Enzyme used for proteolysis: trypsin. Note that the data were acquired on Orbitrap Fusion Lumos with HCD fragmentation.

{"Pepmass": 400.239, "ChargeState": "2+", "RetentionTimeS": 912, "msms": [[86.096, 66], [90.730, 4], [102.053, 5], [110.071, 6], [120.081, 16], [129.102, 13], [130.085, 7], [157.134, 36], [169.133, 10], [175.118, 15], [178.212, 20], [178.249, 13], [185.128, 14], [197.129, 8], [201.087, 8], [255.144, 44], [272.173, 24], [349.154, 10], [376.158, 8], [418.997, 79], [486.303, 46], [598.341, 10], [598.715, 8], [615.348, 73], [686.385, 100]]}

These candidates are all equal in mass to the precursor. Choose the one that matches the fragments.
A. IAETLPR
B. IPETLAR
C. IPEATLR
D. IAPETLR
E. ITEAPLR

Answer: A
The b and y ion matches total 6 for A, 2 for B, 2 for C, 4 for D and 2 for E.

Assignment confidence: confident
Marked peaks: y6 (686.385), y5 (615.348), imm. L/I (86.096), y4 (486.303), y2-NH3 (255.144), a2 (157.134), y2 (272.173), y1 (175.118), b2 (185.128), internal AE (201.087)